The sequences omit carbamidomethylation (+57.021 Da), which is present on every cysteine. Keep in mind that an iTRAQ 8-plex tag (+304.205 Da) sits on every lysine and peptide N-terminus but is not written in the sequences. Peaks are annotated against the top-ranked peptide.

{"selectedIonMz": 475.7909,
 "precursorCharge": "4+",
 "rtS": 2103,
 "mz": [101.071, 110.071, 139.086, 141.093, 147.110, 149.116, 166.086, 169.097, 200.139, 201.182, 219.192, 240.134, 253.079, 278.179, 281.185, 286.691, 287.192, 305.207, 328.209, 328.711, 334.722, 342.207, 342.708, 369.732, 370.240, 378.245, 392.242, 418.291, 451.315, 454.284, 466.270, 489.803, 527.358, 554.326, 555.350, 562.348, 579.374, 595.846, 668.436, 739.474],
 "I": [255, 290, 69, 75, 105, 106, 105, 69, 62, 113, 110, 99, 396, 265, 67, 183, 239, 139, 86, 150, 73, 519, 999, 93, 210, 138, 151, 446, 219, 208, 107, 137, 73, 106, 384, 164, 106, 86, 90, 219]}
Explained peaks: 451.315 (y1 +K), 579.374 (y2 +Q), 418.291 (b1 +L), 555.350 (b2 +H), 278.179 (b2++), 668.436 (b3 +I), 334.722 (b3++), 739.474 (b4 +A), 370.240 (b4++), 454.284 (b6++ +PA), 489.803 (b7++ +A), 554.326 (b8++ +E), 562.348 (y2-NH3), 595.846 (b9-H2O++), 527.358 (a2), 169.097 (int(AP)), 240.134 (int(APA)), 101.071 (Q immonium), 110.071 (H immonium)
Best candidate: LHIAPAAETLQK (almost certain)
Mods: only the fixed ones
Calculated monoisotopic mass: 1899.1403 Da
Mass error: -3.1 ppm
Backbone bonds with an ion: 9 of 11
Neutral mass: 1899.134 Da

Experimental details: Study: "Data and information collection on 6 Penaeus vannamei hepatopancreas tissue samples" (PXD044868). The origin of the sample is Penaeus vannamei. Conditions of this sample: material: hepatopancreas; treatment: white spot syndrome virus infection; time: 12 h post infection. The protease here was trypsin. Spectra from Q Exactive HF.